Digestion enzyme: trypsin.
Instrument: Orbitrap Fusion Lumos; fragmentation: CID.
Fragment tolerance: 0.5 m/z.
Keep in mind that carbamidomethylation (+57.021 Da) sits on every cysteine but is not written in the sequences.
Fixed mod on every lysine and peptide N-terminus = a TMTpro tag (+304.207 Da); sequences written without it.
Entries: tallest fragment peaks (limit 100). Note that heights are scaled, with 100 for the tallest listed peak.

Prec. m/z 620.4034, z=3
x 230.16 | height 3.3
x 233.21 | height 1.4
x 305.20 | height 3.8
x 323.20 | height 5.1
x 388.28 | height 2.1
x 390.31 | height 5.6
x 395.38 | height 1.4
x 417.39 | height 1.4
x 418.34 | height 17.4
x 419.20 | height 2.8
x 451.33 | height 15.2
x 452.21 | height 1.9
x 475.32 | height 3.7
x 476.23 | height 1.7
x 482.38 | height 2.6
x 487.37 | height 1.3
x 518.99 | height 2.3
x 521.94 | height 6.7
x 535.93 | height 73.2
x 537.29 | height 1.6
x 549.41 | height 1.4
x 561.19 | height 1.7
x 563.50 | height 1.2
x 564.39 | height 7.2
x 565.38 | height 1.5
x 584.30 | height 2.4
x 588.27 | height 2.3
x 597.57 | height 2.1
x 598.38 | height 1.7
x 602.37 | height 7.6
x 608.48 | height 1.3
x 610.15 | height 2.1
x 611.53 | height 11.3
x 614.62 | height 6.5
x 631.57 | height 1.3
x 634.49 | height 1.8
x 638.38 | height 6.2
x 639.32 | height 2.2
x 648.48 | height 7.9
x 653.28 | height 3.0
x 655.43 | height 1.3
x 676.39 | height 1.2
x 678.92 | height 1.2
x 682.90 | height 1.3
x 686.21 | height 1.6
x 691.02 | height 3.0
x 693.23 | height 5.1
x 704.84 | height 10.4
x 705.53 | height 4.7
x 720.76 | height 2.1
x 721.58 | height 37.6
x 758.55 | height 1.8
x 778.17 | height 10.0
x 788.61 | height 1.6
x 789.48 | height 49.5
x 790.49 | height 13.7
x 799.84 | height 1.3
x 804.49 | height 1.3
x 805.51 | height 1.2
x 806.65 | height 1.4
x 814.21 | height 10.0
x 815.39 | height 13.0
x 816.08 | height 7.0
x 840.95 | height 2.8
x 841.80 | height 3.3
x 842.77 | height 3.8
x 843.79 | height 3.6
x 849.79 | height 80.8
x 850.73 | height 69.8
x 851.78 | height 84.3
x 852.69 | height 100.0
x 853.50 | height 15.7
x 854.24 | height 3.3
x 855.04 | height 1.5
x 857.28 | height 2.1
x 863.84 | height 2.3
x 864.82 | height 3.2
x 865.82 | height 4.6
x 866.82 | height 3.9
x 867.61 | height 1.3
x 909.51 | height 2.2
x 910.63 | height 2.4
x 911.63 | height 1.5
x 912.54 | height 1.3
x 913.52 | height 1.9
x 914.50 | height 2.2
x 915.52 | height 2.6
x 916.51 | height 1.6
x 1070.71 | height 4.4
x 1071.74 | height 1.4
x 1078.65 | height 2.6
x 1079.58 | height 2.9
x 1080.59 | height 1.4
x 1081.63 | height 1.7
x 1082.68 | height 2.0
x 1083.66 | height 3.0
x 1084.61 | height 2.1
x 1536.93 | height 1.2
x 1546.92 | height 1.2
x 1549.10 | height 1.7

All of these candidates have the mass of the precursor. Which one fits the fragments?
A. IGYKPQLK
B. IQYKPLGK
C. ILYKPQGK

A: IGYKPQLK. Matched ions (b and y): 15 for A, 5 for B and 6 for C.

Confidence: near certain
Peak assignments: a1 390.31 | b1 418.34 | b1 iso1 419.20 | y1 451.33 | y1 iso1 452.21 | b2 475.32 | b4 2+ 535.93 | y2 564.39 | y2 iso1 565.38 | b5 2+ 584.30 | y5 2+ 611.53 | b3 638.38 | b3 iso1 639.32 | b6 2+ 648.48 | y6 2+ 693.23 | b7 2+ 704.84 | y7 2+ 721.58 | y4 789.48 | y4 iso1 790.49 | b4 1070.71 | b4 iso1 1071.74